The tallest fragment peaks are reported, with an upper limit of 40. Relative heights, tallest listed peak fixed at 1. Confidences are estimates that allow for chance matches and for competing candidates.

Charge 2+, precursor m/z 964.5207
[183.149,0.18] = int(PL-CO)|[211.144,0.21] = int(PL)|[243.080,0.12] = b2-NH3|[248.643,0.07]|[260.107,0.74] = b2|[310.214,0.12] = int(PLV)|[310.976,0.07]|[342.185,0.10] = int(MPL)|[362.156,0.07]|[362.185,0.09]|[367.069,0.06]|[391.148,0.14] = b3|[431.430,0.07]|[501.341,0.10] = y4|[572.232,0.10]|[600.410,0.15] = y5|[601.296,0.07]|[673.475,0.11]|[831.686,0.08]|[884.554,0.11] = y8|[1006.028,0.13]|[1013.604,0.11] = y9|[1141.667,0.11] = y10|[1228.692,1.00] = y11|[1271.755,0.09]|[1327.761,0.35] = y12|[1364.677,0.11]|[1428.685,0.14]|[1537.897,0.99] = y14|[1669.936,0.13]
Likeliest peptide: MQMPLVSQENGIVQLLK
P(correct): 99%
Also possible: none in contention
Modifications: none; Precursor mass error: -0.1 ppm; Share of listed intensity explained: 77%; Protein: Acetyl-CoA carboxylase (ACC1, Q00955); Protein positions: 736-752; Precursor neutral mass: 1927.027 Da; Residues the ladder does not order: M1-Q2, P4-L5, N10-I12, Q14-K17

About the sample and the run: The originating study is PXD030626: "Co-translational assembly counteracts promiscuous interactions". Derived from Saccharomyces cerevisiae. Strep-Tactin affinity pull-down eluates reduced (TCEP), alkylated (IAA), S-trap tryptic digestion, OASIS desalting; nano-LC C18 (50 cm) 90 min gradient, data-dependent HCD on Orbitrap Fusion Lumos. Sample conditions: material: affinity pull-down eluate. Protease: trypsin. Run on Orbitrap Fusion Lumos. Fragments with a clear isotope pattern were recalculated as singly charged ions.